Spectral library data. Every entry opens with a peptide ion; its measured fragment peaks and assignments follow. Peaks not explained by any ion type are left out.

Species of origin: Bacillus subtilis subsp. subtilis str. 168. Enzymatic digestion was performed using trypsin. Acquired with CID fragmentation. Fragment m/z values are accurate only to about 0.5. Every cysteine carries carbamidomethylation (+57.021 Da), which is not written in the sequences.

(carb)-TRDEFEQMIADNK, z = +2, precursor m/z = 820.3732
261.10	26	y2
376.17	10	y3
430.19	8	y4-17
447.24	21	y4
560.35	14	y5
691.44	20	y6
692.36	8	b5
811.83	100	prec-18^2
932.39	12	b7-17
949.51	17	b7
950.62	12	b7 isotope
1063.53	12	b8-17
1080.61	23	b8
1081.51	9	b8 isotope
1095.61	15	y9
1176.55	19	b9-17
1193.60	28	b9
1194.66	21	b9 isotope
1247.61	9	b10-17
1248.66	8	b10-17 isotope
1264.63	16	b10
1265.63	13	b10 isotope
1362.66	55	b11-17
1363.69	33	b11-17 isotope
1379.67	51	b11
1380.69	38	b11 isotope
1477.72	8	y12-18
Posterior probability: 85%

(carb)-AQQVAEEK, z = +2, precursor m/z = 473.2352
243.09	18	b2
258.19	7	y2-18
276.22	12	y2
371.13	35	b3
405.20	43	y3
416.23	40	y7^2
458.26	13	y4-18
464.10	100	prec-18^2
541.25	43	b5
575.39	28	y5
685.41	7	y6-18
703.49	42	y6
799.44	12	b7
Posterior probability: 90%